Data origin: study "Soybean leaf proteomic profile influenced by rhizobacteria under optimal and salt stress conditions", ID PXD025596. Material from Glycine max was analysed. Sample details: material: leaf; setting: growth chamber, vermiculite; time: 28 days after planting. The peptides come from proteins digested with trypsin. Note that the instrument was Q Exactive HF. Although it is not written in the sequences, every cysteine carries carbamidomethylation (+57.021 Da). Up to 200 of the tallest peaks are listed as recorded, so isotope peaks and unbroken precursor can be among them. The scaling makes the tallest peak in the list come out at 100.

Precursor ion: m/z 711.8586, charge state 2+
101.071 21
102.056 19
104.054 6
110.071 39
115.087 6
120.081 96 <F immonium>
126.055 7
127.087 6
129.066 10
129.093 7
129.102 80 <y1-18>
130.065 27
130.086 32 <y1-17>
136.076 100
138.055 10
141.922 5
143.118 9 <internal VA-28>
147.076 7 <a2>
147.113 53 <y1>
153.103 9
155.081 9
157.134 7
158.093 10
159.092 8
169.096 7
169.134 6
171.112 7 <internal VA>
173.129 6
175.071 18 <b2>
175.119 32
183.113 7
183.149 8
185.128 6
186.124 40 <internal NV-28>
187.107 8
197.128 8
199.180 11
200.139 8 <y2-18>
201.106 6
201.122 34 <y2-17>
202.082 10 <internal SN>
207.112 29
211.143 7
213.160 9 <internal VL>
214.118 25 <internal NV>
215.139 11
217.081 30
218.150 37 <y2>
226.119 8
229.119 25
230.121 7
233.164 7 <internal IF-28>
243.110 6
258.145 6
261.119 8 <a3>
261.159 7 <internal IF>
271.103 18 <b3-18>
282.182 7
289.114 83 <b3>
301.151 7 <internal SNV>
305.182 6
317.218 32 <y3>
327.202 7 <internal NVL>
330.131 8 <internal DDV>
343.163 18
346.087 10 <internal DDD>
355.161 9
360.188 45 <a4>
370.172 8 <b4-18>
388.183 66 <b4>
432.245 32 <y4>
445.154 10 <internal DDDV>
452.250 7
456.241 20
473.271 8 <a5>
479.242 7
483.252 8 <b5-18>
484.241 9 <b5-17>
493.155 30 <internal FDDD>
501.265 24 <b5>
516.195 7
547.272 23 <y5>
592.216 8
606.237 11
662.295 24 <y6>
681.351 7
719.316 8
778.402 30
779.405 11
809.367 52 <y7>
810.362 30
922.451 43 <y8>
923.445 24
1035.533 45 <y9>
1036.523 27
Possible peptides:
#1 SSNVLIFDDDVAK (confident, 99%)
Modified residues: none | Molecular formula: C62H99N15O23 | Theoretical neutral mass: 1421.7038 Da | Mass error: -0.8 ppm | Bond coverage: 11 of 12 | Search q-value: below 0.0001 | Neutral mass: 1421.703 Da | Order not shown by the fragments: none